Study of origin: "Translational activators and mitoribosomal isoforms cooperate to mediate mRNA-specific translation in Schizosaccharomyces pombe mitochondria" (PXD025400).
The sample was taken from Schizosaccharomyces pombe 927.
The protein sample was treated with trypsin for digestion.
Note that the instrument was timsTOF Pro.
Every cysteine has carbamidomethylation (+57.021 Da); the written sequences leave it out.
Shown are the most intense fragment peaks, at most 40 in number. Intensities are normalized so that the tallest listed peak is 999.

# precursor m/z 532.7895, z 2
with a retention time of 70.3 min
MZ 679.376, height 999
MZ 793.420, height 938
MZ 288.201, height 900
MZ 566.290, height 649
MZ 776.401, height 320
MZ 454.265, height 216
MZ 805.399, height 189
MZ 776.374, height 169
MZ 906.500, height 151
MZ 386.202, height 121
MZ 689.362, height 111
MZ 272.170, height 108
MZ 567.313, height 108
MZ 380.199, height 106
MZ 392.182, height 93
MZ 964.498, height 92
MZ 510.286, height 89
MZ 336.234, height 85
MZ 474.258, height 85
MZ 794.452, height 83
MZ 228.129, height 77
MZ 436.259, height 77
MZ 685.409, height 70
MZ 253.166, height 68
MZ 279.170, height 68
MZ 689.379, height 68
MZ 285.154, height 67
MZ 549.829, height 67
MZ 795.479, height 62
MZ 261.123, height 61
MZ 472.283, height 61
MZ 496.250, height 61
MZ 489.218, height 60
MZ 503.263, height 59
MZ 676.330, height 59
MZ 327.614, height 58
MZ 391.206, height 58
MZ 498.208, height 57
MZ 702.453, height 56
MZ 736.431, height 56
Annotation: internal GLN at 285.15, y2 at 288.20, b4 at 386.20, internal IYD at 392.18, y4 at 566.29, y5 at 679.38, y6 at 793.42, y7 at 906.50
Best candidate: TGLNIYDIR - near certain, 99%
Modifications: none
Chemical formula: C47H77N13O15
Calculated mass: 1063.5662 Da
Protein: Carboxypeptidase Y (cpy1, O13849)
Protein positions: 833-841
Order not shown by the fragments: T1-G2, Y6-D7, I8-R9